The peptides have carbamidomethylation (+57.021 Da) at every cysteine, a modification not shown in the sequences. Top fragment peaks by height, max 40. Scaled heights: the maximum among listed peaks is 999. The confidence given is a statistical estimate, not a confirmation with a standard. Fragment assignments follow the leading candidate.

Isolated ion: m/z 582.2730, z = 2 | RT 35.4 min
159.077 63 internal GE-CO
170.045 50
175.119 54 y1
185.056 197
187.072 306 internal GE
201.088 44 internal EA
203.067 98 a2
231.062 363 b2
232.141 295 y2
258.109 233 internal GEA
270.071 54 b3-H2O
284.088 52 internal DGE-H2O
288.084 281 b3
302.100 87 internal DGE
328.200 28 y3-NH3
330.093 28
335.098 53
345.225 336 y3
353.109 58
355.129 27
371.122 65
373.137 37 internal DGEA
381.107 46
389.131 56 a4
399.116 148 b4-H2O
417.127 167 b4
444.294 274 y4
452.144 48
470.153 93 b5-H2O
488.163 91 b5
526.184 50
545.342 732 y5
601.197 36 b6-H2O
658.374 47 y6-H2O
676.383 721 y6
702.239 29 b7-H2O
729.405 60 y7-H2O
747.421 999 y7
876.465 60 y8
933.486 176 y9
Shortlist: {"DDGEAMTVLGR": "near certain"}
Chemical formula: C46H78N14O19S; Theoretical neutral mass: 1162.5288 Da; Precursor mass error: +2.2 ppm; Intensity explained: 91%; Bonds covered: 9 of 10; Protein: TBC1 domain family member 9 (TBC1D9, Q6ZT07); Residues: 726-736; Observed mass: 1162.531 Da

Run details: This sample is of Homo sapiens origin. The peptides result from digestion with trypsin. Fragmentation technique: HCD.